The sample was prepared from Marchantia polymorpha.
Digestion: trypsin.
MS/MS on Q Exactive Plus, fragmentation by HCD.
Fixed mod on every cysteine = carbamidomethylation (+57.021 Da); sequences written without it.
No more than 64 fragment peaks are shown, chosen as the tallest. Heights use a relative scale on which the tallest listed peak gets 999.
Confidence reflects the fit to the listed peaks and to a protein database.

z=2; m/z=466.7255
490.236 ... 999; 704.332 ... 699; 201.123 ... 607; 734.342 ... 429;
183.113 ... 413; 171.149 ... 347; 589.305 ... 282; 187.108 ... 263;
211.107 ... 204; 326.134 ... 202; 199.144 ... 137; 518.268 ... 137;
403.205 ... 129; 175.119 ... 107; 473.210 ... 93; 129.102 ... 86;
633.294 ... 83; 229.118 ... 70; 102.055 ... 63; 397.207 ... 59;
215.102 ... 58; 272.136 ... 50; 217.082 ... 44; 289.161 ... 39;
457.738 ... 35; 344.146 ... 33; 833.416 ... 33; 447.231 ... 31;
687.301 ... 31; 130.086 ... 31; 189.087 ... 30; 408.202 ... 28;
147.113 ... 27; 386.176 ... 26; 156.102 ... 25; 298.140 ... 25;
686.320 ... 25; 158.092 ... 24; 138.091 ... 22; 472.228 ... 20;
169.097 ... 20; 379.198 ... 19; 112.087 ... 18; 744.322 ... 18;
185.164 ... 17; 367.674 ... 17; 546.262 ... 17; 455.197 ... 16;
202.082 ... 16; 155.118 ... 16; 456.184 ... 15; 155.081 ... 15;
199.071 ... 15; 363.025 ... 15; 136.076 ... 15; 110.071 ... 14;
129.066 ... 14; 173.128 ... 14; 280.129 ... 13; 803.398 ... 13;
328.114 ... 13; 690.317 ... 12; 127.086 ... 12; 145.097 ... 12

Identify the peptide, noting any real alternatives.
EVDVSNNR [99%]

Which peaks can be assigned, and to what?
490.236: y4+, 704.332: y6+, 201.123: a2+, 589.305: y5+, 187.108: VS internal, 211.107: b2-H2O+, 326.134: b3-H2O+, 403.205: y3+, 175.119: y1+, 473.210: y4-NH3+, 229.118: b2+, 102.055: a1+, 215.102: VD internal, 272.136: y2-NH3+, 289.161: y2+, 344.146: b3+, 687.301: y6-NH3+, 386.176: y3-NH3+, 686.320: y6-H2O+, 158.092: y1-NH3+, 472.228: y4-H2O+, 169.097: VS-H2O internal, 112.087: Imm-R-NH3, 202.082: SN internal, 803.398: y7+

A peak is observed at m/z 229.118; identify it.
Identity of m/z 229.118: b2+ - the first 2 residues (EV), charge 1+.

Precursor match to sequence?
Compared with the calculated m/z (466.7252), the error amounts to +0.6 ppm.

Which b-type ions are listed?
b2 and b3.